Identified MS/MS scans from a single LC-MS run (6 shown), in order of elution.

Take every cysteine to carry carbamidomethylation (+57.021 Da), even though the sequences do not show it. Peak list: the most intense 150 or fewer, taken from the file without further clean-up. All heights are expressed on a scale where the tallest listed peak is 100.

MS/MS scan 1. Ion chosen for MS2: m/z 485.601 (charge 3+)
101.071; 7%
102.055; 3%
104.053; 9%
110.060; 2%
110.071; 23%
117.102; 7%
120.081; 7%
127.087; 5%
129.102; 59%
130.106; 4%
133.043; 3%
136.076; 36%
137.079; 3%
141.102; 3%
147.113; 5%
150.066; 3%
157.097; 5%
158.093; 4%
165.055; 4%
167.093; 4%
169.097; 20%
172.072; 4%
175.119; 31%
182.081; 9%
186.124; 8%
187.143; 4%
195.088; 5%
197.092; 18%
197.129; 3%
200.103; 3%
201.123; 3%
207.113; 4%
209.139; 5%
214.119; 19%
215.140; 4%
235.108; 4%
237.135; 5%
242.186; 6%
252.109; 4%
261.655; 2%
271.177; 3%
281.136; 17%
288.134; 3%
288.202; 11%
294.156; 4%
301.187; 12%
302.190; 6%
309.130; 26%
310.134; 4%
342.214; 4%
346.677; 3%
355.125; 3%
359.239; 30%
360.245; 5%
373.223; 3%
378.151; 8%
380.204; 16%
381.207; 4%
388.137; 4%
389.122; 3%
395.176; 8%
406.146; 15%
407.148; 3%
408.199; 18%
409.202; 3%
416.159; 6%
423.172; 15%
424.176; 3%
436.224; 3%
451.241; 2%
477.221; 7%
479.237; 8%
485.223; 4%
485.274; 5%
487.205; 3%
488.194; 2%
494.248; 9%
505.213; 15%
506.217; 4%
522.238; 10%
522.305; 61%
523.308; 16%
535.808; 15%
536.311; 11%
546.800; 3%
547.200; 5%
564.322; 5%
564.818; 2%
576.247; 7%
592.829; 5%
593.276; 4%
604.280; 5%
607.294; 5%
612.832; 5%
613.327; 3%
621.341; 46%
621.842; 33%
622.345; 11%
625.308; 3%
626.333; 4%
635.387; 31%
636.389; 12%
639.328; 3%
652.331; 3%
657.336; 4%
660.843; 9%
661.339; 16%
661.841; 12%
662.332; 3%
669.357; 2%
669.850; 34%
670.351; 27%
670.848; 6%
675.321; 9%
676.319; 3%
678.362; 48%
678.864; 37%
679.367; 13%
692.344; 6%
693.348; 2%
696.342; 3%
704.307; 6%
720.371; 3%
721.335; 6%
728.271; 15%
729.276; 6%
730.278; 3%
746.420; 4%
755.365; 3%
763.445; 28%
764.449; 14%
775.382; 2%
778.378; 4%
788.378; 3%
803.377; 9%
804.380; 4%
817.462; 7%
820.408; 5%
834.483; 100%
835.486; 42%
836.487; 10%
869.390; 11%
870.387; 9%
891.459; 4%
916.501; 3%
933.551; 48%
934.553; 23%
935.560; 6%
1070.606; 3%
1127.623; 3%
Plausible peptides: {"VNGGGHVAQIYAIR": 0.99}
Modifications: none; Protein match: Small ribosomal subunit protein uS9 (NEZAVI_LOCUS3008, A0A9P0H215)
Peak identities: y1 at 175.119 | y2 at 288.202 | y3 at 359.239 | y4 at 522.305 | y4^2 at 261.655 | y5 at 635.387 | y6 at 763.445 | y7 at 834.483 | y8 at 933.551 | y9 at 1070.606 | y9^2 at 535.808 | y10 at 1127.623 | y10^2 at 564.322 | y11^2 at 592.829 | y12^2 at 621.341 | y13^2 at 678.362 | b2 at 214.119 | b6 at 522.238 | b8 at 692.344 | b8^2 at 346.677 | b9 at 820.408 | y1-NH3 at 158.093 | y2-NH3 at 271.177 | y3-NH3 at 342.214 | y6-NH3 at 746.420 | y7-NH3 at 817.462 | y12-NH3^2 at 612.832 | y13-NH3^2 at 669.850 | b2-NH3 at 197.092 | b6-NH3 at 505.213 | b7-NH3 at 604.280 | b8-NH3 at 675.321 | b9-NH3 at 803.377 | a2 at 186.124 | a6 at 494.248 | int GH-CO at 167.093 | int NG at 172.072 | int GH at 195.088 | int AQ at 200.103 | int YA-CO at 207.113 | int HV-CO at 209.139 | int YA at 235.108 | int HV at 237.135 | int GGH at 252.109 | int GHV at 294.156 | int GGGH at 309.130 | immonium Q at 101.071 | immonium H at 110.071 | immonium Y at 136.076 | immonium Y iso1 at 137.079 | int GGGH iso1 at 310.134 | y3 iso1 at 360.245 | b6-NH3 iso1 at 506.217 | y4 iso1 at 523.308 | y9^2 iso1 at 536.311 | y10^2 iso1 at 564.818 | y12-NH3^2 iso1 at 613.327 | y12^2 iso1 at 621.842 | y12^2 iso2 at 622.345 | y5 iso1 at 636.389 | y13-NH3^2 iso1 at 670.351 | y13-NH3^2 iso2 at 670.848 | b8-NH3 iso1 at 676.319 | y13^2 iso1 at 678.864 | y13^2 iso2 at 679.367 | b8 iso1 at 693.348 | y6 iso1 at 764.449 | b9-NH3 iso1 at 804.380 | y7 iso1 at 835.486 | y7 iso2 at 836.487 | y8 iso1 at 934.553 | y8 iso2 at 935.560

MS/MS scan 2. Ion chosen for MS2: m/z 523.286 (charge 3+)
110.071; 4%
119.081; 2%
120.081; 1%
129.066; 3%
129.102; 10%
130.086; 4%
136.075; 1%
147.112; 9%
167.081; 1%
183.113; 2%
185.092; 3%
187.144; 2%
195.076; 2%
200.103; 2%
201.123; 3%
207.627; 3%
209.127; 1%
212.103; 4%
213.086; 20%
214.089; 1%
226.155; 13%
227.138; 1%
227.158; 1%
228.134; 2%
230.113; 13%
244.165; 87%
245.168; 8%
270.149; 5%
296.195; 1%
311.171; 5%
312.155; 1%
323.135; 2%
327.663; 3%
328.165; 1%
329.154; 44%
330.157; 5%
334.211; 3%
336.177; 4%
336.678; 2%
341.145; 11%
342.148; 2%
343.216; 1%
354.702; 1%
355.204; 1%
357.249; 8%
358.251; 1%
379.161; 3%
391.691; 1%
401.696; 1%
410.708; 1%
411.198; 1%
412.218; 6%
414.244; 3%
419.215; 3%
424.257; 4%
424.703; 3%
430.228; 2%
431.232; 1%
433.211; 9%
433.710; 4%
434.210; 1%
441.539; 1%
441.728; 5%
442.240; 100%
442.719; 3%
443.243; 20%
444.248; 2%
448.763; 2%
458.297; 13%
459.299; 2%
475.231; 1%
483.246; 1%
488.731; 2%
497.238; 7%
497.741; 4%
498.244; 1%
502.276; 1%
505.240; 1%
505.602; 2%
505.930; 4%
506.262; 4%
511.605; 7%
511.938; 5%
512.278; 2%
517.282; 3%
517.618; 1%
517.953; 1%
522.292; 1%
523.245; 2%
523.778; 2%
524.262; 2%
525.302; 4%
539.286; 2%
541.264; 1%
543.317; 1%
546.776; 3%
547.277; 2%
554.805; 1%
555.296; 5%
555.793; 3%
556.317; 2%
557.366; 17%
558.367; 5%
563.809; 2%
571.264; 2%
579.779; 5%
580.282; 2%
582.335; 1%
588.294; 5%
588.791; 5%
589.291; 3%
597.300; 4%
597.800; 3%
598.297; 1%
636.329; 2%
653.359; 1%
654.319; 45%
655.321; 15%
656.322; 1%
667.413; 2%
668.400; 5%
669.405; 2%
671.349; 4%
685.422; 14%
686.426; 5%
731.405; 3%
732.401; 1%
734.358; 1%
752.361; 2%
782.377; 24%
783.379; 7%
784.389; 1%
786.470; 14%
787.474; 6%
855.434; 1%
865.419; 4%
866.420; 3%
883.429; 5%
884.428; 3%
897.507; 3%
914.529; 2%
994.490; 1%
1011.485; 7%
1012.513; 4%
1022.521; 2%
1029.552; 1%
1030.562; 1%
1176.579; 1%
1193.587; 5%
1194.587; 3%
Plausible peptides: {"RGDIPDQTQVTIPK": 0.99}
Modifications: none
Peak identities: y1 at 147.112 | y2 at 244.165 | y3 at 357.249 | y4 at 458.297 | y5 at 557.366 | y6 at 685.422 | y6^2 at 343.216 | y7 at 786.470 | y8 at 914.529 | y9 at 1029.552 | y10^2 at 563.809 | b3 at 329.154 | b4 at 442.240 | b5^2 at 270.149 | b6 at 654.319 | b6^2 at 327.663 | b7 at 782.377 | b7^2 at 391.691 | b8 at 883.429 | b9 at 1011.485 | y1-H2O at 129.102 | y1-NH3 at 130.086 | y2-H2O at 226.155 | y2-NH3 at 227.138 | y6-H2O at 667.413 | y6-NH3 at 668.400 | y6-H2O^2 at 334.211 | y8-NH3 at 897.507 | y8-H2O^2 at 448.763 | y10-H2O^2 at 554.805 | y10-NH3^2 at 555.296 | b8-H2O at 865.419 | b8-H2O^2 at 433.211 | b9-H2O^2 at 497.238 | b10-H2O^2 at 546.776 | b11-H2O at 1193.587 | b11-H2O^2 at 597.300 | a4 at 414.244 | a8 at 855.434 | parent-H2O^3 at 517.282 | int VT-H2O at 183.113 | int PD-CO at 185.092 | int VT at 201.123 | int QT-H2O at 212.103 | int PD at 213.086 | int QV at 228.134 | int QT at 230.113 | int PDQ at 341.145 | int TQVT at 430.228 | int PD iso1 at 214.089 | y2-H2O iso1 at 227.158 | y2 iso1 at 245.168 | b6^2 iso1 at 328.165 | b3 iso1 at 330.157 | int PDQ iso1 at 342.148 | y3 iso1 at 358.251 | int TQVT iso1 at 431.232 | b8-H2O^2 iso1 at 433.710 | b8-H2O^2 iso2 at 434.210 | b4 iso1 at 443.243 | b4 iso2 at 444.248 | y4 iso1 at 459.299 | b9-H2O^2 iso1 at 497.741 | b9-H2O^2 iso2 at 498.244 | parent-H2O^3 iso1 at 517.618 | parent-H2O^3 iso2 at 517.953 | b10-H2O^2 iso1 at 547.277 | y5 iso1 at 558.367 | b11-H2O^2 iso1 at 597.800 | b11-H2O^2 iso2 at 598.297 | b6 iso1 at 655.321 | b6 iso2 at 656.322 | y6-NH3 iso1 at 669.405 | y6 iso1 at 686.426 | b7 iso1 at 783.379 | y7 iso1 at 787.474 | b8-H2O iso1 at 866.420 | b8 iso1 at 884.428 | y9 iso1 at 1030.562 | b11-H2O iso1 at 1194.587

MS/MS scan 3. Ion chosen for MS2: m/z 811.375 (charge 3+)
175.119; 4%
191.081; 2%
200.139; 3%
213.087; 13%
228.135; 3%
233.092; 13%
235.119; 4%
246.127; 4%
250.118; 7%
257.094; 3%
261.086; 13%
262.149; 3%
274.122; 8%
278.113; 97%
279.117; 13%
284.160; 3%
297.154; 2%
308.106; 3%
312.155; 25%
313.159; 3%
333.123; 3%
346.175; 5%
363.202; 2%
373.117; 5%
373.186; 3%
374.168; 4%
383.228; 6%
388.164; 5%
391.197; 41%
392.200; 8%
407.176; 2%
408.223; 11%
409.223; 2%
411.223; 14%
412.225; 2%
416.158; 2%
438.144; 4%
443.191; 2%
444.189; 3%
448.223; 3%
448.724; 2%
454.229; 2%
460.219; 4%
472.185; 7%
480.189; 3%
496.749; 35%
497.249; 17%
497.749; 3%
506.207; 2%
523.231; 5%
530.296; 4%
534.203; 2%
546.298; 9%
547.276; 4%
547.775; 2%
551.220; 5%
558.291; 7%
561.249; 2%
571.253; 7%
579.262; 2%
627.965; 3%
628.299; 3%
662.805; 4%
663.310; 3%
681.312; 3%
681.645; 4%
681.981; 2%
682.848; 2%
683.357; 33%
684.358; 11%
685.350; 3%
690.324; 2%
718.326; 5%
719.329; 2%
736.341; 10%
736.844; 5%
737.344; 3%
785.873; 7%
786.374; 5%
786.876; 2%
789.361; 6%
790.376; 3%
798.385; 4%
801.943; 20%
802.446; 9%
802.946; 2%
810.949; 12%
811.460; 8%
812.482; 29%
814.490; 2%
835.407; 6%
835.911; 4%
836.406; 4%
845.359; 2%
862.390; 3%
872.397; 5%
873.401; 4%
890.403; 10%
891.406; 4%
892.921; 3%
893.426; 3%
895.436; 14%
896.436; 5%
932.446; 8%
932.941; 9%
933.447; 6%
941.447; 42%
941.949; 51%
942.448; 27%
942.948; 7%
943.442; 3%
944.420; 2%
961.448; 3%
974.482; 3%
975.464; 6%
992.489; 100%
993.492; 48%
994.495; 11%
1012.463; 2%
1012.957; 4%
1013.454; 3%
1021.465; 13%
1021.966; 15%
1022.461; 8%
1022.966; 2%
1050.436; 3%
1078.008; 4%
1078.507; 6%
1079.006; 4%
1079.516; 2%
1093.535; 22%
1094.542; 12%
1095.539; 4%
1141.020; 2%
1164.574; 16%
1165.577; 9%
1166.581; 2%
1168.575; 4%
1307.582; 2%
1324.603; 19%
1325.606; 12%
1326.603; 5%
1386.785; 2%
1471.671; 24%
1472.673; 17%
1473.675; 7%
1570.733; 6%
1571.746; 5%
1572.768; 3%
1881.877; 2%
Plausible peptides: {"YNLCPDVVFCATPPDHGNLSR": 0.99}
Modifications: only the fixed ones; Protein match: Sorbitol dehydrogenase (NEZAVI_LOCUS14826, A0A9P0MX59)
Peak identities: y1 at 175.119 | y2 at 262.149 | y5 at 546.298 | y6 at 683.357 | y7 at 798.385 | y8 at 895.436 | y8^2 at 448.223 | y9 at 992.489 | y9^2 at 496.749 | y10 at 1093.535 | y10^2 at 547.276 | y11 at 1164.574 | y12 at 1324.603 | y12^2 at 662.805 | y13 at 1471.671 | y13^2 at 736.341 | y14 at 1570.733 | y14^2 at 785.873 | y15^2 at 835.407 | y16^2 at 892.921 | y17 at 1881.877 | y17^2 at 941.447 | y18^2 at 1021.465 | y18^3 at 681.312 | y19^2 at 1078.008 | b2 at 278.113 | b3 at 391.197 | b8 at 961.448 | y9-H2O at 974.482 | y9-NH3 at 975.464 | y12-NH3 at 1307.582 | y17-H2O^2 at 932.446 | y18-H2O^2 at 1012.463 | y18-NH3^2 at 1012.957 | b2-NH3 at 261.086 | b3-H2O at 373.186 | b3-NH3 at 374.168 | b4-NH3 at 534.203 | b8-NH3 at 944.420 | a2 at 250.118 | a3 at 363.202 | a8 at 933.447 | int NL-CO at 200.139 | int PD at 213.087 | int NL at 228.135 | int LC-CO at 246.127 | int LC at 274.122 | int FC at 308.106 | int PDV at 312.155 | int CAT at 333.123 | int CPD at 373.117 | int NLC at 388.164 | int VFC at 407.176 | int PDVV at 411.223 | int CPDV at 472.185 | int FCAT at 480.189 | int PDVVF at 558.291 | int PDVVFC at 718.326 | b2 iso1 at 279.117 | int PDV iso1 at 313.159 | b3 iso1 at 392.200 | int PDVV iso1 at 412.225 | y8^2 iso1 at 448.724 | y9^2 iso1 at 497.249 | y9^2 iso2 at 497.749 | y10^2 iso1 at 547.775 | y12^2 iso1 at 663.310 | y18^3 iso1 at 681.645 | y18^3 iso2 at 681.981 | y6 iso1 at 684.358 | int PDVVFC iso1 at 719.329 | y13^2 iso1 at 736.844 | y13^2 iso2 at 737.344 | y14^2 iso1 at 786.374 | y14^2 iso2 at 786.876 | y15^2 iso1 at 835.911 | y15^2 iso2 at 836.406 | y16^2 iso1 at 893.426 | y8 iso1 at 896.436 | y17-H2O^2 iso1 at 932.941 | y17^2 iso1 at 941.949 | y17^2 iso2 at 942.448 | y17^2 iso3 at 942.948 | y9 iso1 at 993.492 | y9 iso2 at 994.495 | y18-NH3^2 iso1 at 1013.454 | y18^2 iso1 at 1021.966 | y18^2 iso2 at 1022.461 | y18^2 iso3 at 1022.966 | y19^2 iso1 at 1078.507 | y19^2 iso2 at 1079.006 | y19^2 iso3 at 1079.516 | y10 iso1 at 1094.542 | y10 iso2 at 1095.539 | y11 iso1 at 1165.577 | y11 iso2 at 1166.581 | y12 iso1 at 1325.606 | y12 iso2 at 1326.603 | y13 iso1 at 1472.673 | y13 iso2 at 1473.675 | y14 iso1 at 1571.746

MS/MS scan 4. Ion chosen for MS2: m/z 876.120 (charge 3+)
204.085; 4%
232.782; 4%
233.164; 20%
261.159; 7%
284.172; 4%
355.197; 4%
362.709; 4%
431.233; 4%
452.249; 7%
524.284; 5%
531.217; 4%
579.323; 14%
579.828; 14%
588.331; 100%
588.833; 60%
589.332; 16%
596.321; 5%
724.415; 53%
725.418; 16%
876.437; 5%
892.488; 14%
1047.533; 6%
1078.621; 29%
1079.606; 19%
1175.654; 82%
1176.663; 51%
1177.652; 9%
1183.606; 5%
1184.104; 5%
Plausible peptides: {"LFSEWQSQGFQLPPSGLPPVFHK": 0.90}
Modifications: none; Protein match: DRBM domain-containing protein (NEZAVI_LOCUS9285, A0A9P0HDN6)
Peak identities: y2 at 284.172 | y3 at 431.233 | y6 at 724.415 | y6^2 at 362.709 | y11 at 1175.654 | y11^2 at 588.331 | y21^2 at 1183.606 | b2 at 261.159 | y11-H2O^2 at 579.323 | a2 at 233.164 | int PSGL at 355.197 | int PPSGL at 452.249 | int SEWQ at 531.217 | y11-H2O^2 iso1 at 579.828 | y11^2 iso1 at 588.833 | y11^2 iso2 at 589.332 | y6 iso1 at 725.418 | y11 iso1 at 1176.663 | y21^2 iso1 at 1184.104

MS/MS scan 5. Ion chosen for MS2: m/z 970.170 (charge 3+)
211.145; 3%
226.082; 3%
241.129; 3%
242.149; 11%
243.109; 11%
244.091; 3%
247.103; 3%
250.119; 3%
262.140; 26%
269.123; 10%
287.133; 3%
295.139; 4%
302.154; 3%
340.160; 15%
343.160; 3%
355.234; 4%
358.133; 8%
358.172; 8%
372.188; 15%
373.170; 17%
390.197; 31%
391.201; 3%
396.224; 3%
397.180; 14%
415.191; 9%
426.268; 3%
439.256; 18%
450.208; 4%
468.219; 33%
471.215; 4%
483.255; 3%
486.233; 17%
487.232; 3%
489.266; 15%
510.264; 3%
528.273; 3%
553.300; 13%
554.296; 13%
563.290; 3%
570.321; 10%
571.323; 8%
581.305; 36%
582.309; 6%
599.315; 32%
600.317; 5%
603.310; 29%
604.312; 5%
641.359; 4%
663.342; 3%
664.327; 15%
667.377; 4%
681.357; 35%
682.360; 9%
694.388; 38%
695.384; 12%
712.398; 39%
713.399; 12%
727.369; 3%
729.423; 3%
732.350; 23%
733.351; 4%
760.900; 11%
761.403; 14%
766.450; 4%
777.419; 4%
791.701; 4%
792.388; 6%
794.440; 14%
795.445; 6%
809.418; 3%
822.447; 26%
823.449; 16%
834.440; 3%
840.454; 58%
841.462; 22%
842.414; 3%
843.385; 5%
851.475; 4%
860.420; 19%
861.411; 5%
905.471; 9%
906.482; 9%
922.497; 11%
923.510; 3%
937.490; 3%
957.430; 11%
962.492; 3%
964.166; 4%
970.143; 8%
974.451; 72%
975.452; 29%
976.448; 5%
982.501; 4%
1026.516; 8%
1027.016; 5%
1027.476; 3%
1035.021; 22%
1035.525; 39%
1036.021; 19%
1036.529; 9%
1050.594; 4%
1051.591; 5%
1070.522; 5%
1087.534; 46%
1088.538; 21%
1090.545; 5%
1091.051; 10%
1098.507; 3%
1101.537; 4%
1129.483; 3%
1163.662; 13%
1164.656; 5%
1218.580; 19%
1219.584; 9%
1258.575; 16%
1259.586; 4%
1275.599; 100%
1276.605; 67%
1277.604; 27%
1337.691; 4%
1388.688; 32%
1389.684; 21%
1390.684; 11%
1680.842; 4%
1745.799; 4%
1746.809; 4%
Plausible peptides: {"AGGTAGALLQPLLDNQLGMLNQENVQDK": 0.99}
Modifications: none; Protein match: Proteasome subunit beta (NEZAVI_LOCUS2641, A0A9P0E817)
Peak identities: y2 at 262.140 | y3 at 390.197 | y4 at 489.266 | y5 at 603.310 | y5^2 at 302.154 | y6 at 732.350 | y7 at 860.420 | y8 at 974.451 | y9 at 1087.534 | y10 at 1218.580 | y11 at 1275.599 | y12 at 1388.688 | y15 at 1745.799 | y18^2 at 1035.021 | b4 at 287.133 | b5 at 358.172 | b6 at 415.191 | b7 at 486.233 | b8 at 599.315 | b9 at 712.398 | b10 at 840.454 | b12 at 1050.594 | b13 at 1163.662 | y3-H2O at 372.188 | y3-NH3 at 373.170 | y7-NH3 at 843.385 | y8-NH3 at 957.430 | y9-NH3 at 1070.522 | y11-NH3 at 1258.575 | y18-NH3^2 at 1026.516 | y19-NH3^2 at 1090.545 | b4-H2O at 269.123 | b5-H2O at 340.160 | b6-H2O at 397.180 | b7-H2O at 468.219 | b8-H2O at 581.305 | b9-H2O at 694.388 | b10-H2O at 822.447 | parent-H2O^3 at 964.166 | int PL at 211.145 | int EN-H2O at 226.082 | int LQ at 242.149 | int NQ at 243.109 | int EN at 244.091 | int LDN at 343.160 | int LLQ at 355.234 | int DNQ at 358.133 | int ALLQ at 426.268 | int PLLD at 439.256 | int LDNQ at 471.215 | int MLNQ at 487.232 | int PLLDN at 553.300 | int PLLDNQ at 681.357 | y3 iso1 at 391.201 | b8-H2O iso1 at 582.309 | b8 iso1 at 600.317 | y5 iso1 at 604.312 | int PLLDNQ iso1 at 682.360 | b9 iso1 at 713.399 | y6 iso1 at 733.351 | b10-H2O iso1 at 823.449 | b10 iso1 at 841.462 | y8 iso1 at 975.452 | y8 iso2 at 976.448 | y18-NH3^2 iso1 at 1027.016 | y18^2 iso1 at 1035.525 | y18^2 iso2 at 1036.021 | y18^2 iso3 at 1036.529 | b12 iso1 at 1051.591 | y9 iso1 at 1088.538 | y19-NH3^2 iso1 at 1091.051 | b13 iso1 at 1164.656 | y10 iso1 at 1219.584 | y11-NH3 iso1 at 1259.586 | y11 iso1 at 1276.605 | y11 iso2 at 1277.604 | y12 iso1 at 1389.684 | y12 iso2 at 1390.684 | y15 iso1 at 1746.809

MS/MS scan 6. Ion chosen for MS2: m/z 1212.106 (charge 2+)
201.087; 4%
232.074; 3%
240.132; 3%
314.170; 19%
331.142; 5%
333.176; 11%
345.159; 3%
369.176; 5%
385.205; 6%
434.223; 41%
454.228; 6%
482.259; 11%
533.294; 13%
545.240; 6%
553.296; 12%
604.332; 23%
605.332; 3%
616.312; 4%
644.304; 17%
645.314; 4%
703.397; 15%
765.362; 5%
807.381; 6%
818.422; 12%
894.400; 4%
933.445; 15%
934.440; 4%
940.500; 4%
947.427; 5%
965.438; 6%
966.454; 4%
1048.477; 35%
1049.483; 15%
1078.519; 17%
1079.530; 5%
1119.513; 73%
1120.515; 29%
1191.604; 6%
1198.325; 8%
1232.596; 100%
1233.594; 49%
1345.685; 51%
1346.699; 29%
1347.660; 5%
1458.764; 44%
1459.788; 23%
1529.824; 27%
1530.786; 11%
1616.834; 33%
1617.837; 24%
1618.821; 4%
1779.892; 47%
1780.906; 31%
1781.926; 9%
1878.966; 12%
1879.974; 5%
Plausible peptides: {"AELACVYSALILADDDVAVTGEK": 0.99}
Modifications: only the fixed ones; Protein match: Large ribosomal subunit protein P1 (NEZAVI_LOCUS7586, A0A9P0MP78)
Peak identities: y3 at 333.176 | y4 at 434.223 | y5 at 533.294 | y6 at 604.332 | y7 at 703.397 | y8 at 818.422 | y9 at 933.445 | y10 at 1048.477 | y11 at 1119.513 | y12 at 1232.596 | y13 at 1345.685 | y14 at 1458.764 | y16 at 1616.834 | y17 at 1779.892 | y18 at 1878.966 | b2 at 201.087 | b3 at 314.170 | b4 at 385.205 | b5 at 545.240 | b6 at 644.304 | b8 at 894.400 | b9 at 965.438 | b10 at 1078.519 | b11 at 1191.604 | b9-H2O at 947.427 | a6 at 616.312 | int AC at 232.074 | int ACV at 331.142 | int LAC at 345.159 | y6 iso1 at 605.332 | y9 iso1 at 934.440 | y10 iso1 at 1049.483 | b10 iso1 at 1079.530 | y11 iso1 at 1120.515 | y12 iso1 at 1233.594 | y13 iso1 at 1346.699 | y16 iso1 at 1617.837 | y17 iso1 at 1780.906 | y18 iso1 at 1879.974

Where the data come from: Sampled organism(s): Nezara viridula. Recorded for this sample: material: salivary glands; sex and stage: mature female; extract: soluble protein extract, trypsin digest. The proteins were cleaved with trypsin. Spectra from Q Exactive Plus.